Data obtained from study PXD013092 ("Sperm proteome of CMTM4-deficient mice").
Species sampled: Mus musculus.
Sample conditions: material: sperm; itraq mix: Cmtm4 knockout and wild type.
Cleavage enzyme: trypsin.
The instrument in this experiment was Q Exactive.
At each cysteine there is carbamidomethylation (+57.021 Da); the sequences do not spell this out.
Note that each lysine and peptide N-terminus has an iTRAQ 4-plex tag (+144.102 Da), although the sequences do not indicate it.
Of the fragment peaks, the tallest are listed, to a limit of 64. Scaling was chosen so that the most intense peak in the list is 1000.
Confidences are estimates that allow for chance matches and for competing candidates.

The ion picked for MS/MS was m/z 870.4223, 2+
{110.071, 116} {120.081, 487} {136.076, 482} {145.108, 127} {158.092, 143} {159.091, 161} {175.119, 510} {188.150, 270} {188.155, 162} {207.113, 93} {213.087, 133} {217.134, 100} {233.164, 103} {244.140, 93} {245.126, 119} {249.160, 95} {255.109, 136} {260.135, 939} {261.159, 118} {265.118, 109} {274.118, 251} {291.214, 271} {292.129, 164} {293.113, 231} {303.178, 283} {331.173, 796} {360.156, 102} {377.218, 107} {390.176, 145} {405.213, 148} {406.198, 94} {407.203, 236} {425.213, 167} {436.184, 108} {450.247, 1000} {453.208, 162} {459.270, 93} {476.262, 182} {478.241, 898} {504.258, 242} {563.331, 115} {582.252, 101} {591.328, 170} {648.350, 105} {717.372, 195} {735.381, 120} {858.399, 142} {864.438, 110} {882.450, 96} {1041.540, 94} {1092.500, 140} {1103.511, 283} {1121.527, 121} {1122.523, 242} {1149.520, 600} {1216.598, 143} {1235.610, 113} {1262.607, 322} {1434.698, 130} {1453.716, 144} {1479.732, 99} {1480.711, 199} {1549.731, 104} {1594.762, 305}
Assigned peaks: Imm-F 120.08 | Imm-Y 136.08 | cleaved tag 145.11 | y1-NH3 158.09 | y1 175.12 | internal FL-CO 233.16 | b1 260.14 | internal FL 261.16 | internal YE-CO 265.12 | internal GSF-H2O 274.12 | internal GSF 292.13 | internal YE 293.11 | a2 303.18 | b2 331.17 | internal FLGS 405.21 | internal LYE 406.20 | y3-NH3 436.18 | a3 450.25 | y3 453.21 | b3 478.24 | a4 563.33 | y4 582.25 | b4 591.33 | b5 648.35 | b6-H2O 717.37 | b6 735.38 | y6 858.40 | b7-H2O 864.44 | b7 882.45 | y8 1092.50 | y9 1149.52 | y10 1262.61 | y12 1480.71
First choice: DAFLGSFLYEYS(+27.99)R [65%]